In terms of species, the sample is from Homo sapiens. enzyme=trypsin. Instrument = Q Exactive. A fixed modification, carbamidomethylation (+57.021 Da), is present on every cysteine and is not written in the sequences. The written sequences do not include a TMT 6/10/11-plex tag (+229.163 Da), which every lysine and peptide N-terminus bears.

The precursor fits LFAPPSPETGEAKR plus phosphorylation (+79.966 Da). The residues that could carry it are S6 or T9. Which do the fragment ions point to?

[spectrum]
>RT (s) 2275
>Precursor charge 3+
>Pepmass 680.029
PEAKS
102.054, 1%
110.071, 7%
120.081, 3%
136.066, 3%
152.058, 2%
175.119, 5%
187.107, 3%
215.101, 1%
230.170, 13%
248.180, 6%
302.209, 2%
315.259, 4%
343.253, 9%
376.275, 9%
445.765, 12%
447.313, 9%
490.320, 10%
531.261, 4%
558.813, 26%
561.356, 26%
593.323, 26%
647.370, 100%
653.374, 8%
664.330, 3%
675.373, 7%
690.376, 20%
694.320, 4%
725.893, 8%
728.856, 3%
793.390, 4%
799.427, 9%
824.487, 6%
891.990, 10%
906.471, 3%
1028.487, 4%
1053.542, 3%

The modification is assigned to S6: LFAPPS[+79.9663]PETGEAKR. Judged by y(6)++ at 445.765 and y(8)++ at 558.813, the fit is to S6 and not to T9.

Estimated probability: 0.99
Fragment annotation: 175.119 (y(1)), 302.209 (y(3)++), 445.765 (y(6)++), 558.813 (y(8)++), 343.253 (b(1)), 490.320 (b(2)), 561.356 (b(3)), 593.323 (y(9)-H3PO4++), 690.376 (y(11)-H3PO4++), 725.893 (y(12)-H3PO4++), 799.427 (y(13)-H3PO4++), 824.487 (b(6)-H3PO4), 315.259 (a(1)), 647.370 (prec-H3PO4+++), 102.054 (immonium E), 120.081 (immonium F), 230.170 (whole tag)